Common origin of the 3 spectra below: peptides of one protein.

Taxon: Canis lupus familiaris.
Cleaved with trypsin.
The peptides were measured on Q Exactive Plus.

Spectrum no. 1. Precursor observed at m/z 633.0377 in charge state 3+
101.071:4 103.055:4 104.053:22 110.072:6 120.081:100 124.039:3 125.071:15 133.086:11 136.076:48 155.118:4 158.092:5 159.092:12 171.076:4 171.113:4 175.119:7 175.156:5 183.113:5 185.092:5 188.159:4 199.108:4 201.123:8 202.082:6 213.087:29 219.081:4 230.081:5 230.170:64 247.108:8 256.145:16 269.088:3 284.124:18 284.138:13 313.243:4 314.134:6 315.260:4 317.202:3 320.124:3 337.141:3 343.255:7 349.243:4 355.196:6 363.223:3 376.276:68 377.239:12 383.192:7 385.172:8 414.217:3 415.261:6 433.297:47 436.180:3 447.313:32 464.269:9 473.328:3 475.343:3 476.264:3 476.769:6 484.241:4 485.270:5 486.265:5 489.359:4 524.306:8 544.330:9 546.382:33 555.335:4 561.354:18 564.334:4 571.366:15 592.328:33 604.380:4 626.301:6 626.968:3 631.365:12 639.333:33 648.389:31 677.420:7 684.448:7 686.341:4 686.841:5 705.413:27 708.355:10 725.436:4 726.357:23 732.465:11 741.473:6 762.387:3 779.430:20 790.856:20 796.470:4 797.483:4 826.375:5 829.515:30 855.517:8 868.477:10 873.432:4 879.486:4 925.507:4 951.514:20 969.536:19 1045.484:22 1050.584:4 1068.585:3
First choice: [+229.1629]-SFQIYTVPWLGK[+229.1629], 99%
Fragment matches: y(1)+ (376.28); y(2)+ (433.30); y(3)+ (546.38); y(4)+ (732.47); y(5)+ (829.52); y(5)++ (415.26); b(1)+ (317.20); b(2)+ (464.27); b(3)+ (592.33); b(4)+ (705.41); b(5)+ (868.48); b(7)+ (1068.59); b(6)-H2O+ (951.51); b(7)-H2O+ (1050.58); a(3)+ (564.33); a(4)+ (677.42); imm Q (101.07); imm F (120.08); imm Y (136.08); imm W (159.09); cleaved tag (230.17)

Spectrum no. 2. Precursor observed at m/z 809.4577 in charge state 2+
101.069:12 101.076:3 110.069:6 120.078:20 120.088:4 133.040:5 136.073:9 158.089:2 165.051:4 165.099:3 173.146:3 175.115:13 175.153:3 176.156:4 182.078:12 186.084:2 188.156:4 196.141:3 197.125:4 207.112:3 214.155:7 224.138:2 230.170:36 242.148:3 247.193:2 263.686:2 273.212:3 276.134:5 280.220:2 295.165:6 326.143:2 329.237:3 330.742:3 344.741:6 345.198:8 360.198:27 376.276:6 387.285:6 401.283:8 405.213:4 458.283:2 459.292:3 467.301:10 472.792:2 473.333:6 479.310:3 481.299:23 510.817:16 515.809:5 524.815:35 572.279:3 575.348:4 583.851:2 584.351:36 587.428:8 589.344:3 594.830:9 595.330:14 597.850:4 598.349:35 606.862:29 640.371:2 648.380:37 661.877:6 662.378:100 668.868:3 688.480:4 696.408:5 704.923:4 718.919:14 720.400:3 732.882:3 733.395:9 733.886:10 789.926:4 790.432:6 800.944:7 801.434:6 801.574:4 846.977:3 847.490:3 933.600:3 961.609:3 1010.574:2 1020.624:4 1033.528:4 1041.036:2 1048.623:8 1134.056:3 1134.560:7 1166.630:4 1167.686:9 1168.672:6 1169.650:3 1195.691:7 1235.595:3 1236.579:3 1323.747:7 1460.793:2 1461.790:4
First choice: [+229.1629]-K[+229.1629]TLC[+57.0215]SFQIY, 99%
Fragment matches: y(2)+ (295.17); b(1)+ (587.43); b(2)+ (688.48); b(4)++ (481.30); b(5)+ (1048.62); b(5)++ (524.82); b(6)+ (1195.69); b(6)++ (598.35); b(7)+ (1323.75); b(7)++ (662.38); b(8)++ (718.92); y(3)-H2O+ (405.21); b(5)-H2O++ (515.81); b(6)-H2O++ (589.34); a(5)+ (1020.62); parent-NH3++ (800.94); cleaved tag (230.17)

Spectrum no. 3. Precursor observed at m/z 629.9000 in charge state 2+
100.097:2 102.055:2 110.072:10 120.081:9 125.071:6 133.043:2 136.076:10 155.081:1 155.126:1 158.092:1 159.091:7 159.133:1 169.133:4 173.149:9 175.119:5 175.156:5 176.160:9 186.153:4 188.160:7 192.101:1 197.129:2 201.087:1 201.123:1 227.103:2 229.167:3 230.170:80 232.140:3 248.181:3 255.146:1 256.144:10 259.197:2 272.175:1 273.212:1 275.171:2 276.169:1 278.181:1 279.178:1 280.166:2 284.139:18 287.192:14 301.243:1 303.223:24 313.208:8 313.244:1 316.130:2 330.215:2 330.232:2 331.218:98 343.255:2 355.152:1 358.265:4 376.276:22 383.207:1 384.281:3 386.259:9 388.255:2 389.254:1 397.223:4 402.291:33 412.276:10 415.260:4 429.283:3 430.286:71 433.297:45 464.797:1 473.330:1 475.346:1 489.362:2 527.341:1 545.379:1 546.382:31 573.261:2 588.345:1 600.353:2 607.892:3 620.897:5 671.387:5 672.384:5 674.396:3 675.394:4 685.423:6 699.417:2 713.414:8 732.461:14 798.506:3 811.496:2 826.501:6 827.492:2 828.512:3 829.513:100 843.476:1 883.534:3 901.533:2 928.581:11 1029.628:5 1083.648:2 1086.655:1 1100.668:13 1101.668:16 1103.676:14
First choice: [+229.1629]-TVPWLGK[+229.1629], 99%
Fragment matches: y(1)+ (376.28); y(2)+ (433.30); y(3)+ (546.38); y(4)+ (732.46); y(5)+ (829.51); y(5)++ (415.26); y(6)+ (928.58); y(6)++ (464.80); b(1)+ (331.22); b(2)+ (430.29); b(3)+ (527.34); b(4)+ (713.41); b(5)+ (826.50); y(1)-H2O+ (358.27); b(2)-H2O+ (412.28); a(1)+ (303.22); a(2)+ (402.29); a(4)+ (685.42); a(5)+ (798.51); parent-H2O++ (620.90); int VP-CO (169.13); int VP (197.13); int PW-CO (256.14); int PW (284.14); int VPW (383.21); int PWL (397.22); imm W (159.09); cleaved tag (230.17)

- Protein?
  Cystatin domain-containing protein (A0A8C0P7S5).

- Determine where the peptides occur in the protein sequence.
  KTLCSFQIY (278-286), SFQIYTVPWLGK (282-293), TVPWLGK (287-293).

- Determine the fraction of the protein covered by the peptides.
  The covered part amounts to 16 of 304 residues (5%).